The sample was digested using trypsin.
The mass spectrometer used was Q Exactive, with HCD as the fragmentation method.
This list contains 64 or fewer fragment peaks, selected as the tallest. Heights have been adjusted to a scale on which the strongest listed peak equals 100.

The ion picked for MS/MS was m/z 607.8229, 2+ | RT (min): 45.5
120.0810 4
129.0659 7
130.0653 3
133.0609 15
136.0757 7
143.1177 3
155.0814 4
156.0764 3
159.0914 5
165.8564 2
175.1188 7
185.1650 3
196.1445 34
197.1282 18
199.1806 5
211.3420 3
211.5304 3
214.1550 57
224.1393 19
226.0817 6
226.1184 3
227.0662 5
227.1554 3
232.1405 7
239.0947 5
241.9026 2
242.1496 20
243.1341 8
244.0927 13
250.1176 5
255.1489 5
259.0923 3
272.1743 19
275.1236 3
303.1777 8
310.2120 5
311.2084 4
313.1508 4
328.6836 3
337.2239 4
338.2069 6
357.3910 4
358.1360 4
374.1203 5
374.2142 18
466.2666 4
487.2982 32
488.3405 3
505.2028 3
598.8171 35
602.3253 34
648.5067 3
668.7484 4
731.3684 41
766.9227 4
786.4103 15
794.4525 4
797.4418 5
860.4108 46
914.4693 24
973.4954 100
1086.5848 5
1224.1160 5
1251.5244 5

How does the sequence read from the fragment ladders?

The precursor sits at m/z 607.8229 with charge 2+, so the neutral mass is 1213.631 Da.

y-ion ladder, read starting at the C-terminus, from H2O plus a proton (19.018):
y1 175.1188: +156.1010 = R
y2 232.1405: +57.0217 = G
y3 303.1777: +71.0372 = A
y4 374.2142: +71.0365 = A
y5 487.2982: +113.0840 = L/I
y6 602.3253: +115.0271 = D
y7 731.3684: +129.0431 = E
y8 860.4108: +129.0424 = E
y9 973.4954: +113.0846 = L/I
y10 1086.5848: +113.0894 = L/I
The whole peptide (MH+) lies 128.05 above the last y ion, matching Q

Calculated mass 1213.630 Da; matched peptide QIIEEDLAAGR. The steps do not tell L from I, so the letters chosen there are not shown by the ladders.

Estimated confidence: almost certain
Assignments:
internal-AG: 129.0659
y1: 175.1188
a2: 214.1550
b2-H2O: 224.1393
y2: 232.1405
b2: 242.1496
internal-IE: 243.1341
internal-EE: 259.0923
y3: 303.1777
b3-H2O: 337.2239
b3-NH3: 338.2069
internal-EED: 374.1203
y4: 374.2142
b4-H2O: 466.2666
y5: 487.2982
parent-H2O²⁺: 598.8171
y6: 602.3253
y7: 731.3684
y8: 860.4108
y9: 973.4954
y10: 1086.5848